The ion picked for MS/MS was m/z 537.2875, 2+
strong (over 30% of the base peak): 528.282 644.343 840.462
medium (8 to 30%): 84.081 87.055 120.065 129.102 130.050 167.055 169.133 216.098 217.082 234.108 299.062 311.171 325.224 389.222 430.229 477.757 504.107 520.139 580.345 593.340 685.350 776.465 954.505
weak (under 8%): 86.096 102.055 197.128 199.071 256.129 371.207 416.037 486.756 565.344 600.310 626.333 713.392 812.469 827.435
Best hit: KLM(ox)PSAPVNT
Estimated probability: 99%
Error: +1.6 ppm
Intensity explained: 79%
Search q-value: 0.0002
Taxon: Homo sapiens
Neutral mass: 1072.560 Da
Peak annotations:
ion	m/z
prec-H2O(2+)	528.282
b6	644.343
b8	840.462
y2-H2O	216.098
y2	234.108
y2-NH3	217.082
b3	389.222
immonium K-NH3	84.081
immonium N	87.055
y7	685.350
y4	430.229
y1	120.065
b9(2+)	477.757
b8-CH4SO	776.465
int(PVN)	311.171
b9	954.505
b6-CH4SO	580.345
int(PV-CO)	169.133
b3-CH4SO	325.224
immonium L/I	86.096
int(PSA)	256.129
b6-H2O	626.333
a8	812.469
int(PV)	197.128
y1-H2O	102.055

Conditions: The sample under study is from Homo sapiens. Recorded for this sample: run type: fraction series; strain: SK-N-MC expressing HLA-A*02:01; material: cells; health: Ewing sarcoma; treatment: interferon gamma; dose: 100 IU/mL; time: 24 h; extract: HLA class I peptides (bb7.2 immunoprecipitation); fraction: 3. Undigested sample; no protease applied. Instrument: Orbitrap Fusion; fragmentation: HCD.